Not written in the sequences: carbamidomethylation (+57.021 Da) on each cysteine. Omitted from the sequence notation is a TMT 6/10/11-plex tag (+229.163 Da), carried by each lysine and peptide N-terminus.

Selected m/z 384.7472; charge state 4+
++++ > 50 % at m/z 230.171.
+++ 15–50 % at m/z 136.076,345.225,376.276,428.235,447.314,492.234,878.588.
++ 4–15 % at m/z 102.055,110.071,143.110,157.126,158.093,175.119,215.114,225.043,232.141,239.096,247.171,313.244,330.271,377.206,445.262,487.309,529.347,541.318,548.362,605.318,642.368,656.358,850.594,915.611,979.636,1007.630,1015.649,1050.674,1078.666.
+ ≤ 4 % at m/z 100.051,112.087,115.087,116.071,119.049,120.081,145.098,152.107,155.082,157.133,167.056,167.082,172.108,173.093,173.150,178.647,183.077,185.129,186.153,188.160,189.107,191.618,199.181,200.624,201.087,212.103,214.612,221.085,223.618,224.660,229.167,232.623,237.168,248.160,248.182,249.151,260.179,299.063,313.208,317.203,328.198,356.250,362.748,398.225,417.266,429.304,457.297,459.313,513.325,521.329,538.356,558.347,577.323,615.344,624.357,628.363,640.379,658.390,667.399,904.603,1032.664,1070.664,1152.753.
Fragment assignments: no ion series assigned
Shortlist: unassigned

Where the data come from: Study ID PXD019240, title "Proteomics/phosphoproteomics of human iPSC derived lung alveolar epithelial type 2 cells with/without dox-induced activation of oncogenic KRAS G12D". The sample was taken from Homo sapiens. Experimental condition: strain: iPSC line with NKX2-1 GFP and SFTPC tdTomato reporters; material: iPSC-derived alveolar epithelial type 2 cells; genotype: doxycycline-inducible KRAS G12D in AAVS1; extract: whole proteome; tmt mix: doxycycline vs vehicle. Peptides were generated by digestion with trypsin. The spectra were recorded on Q Exactive HF-X. Multiply charged fragments may be listed at their singly charged m/z, since the data were charge-deconvoluted.